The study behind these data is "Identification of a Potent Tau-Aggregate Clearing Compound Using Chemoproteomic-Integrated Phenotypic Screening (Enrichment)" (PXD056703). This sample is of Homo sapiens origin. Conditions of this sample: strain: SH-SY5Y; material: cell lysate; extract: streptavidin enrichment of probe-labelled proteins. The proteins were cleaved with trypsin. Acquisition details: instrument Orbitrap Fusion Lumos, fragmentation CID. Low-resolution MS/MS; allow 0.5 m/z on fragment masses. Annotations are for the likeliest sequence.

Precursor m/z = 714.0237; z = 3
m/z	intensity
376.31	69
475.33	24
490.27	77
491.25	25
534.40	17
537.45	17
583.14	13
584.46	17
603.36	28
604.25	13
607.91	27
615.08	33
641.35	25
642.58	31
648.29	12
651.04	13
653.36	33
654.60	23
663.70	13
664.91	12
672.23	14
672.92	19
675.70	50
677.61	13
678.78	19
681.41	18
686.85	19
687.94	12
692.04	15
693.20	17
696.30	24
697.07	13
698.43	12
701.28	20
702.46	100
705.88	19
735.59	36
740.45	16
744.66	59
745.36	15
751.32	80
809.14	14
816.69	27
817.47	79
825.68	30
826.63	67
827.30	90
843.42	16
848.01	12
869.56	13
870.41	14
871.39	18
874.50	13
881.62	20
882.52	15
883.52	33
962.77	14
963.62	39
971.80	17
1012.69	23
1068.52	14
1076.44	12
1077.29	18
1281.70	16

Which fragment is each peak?
490.27: y2 | 376.31: y1 | 744.66: b13++ | 675.70: y9++ | 735.59: b13-H2O++ | 653.36: y3 | 607.91: b10++ | 491.25: y2 isotope | 701.28: b12++ | 534.40: b9++ or b5 | 537.45: y7++ | 740.45: y4 | 692.04: b12-H2O++ | 672.23: b11++

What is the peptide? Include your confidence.
1. HPVSLEQYLM(ox)EGSYNK(tmt) (98%)

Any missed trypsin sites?
Missed sites: 0.

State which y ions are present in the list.
y1, y2, y3, y4, y7 and y9.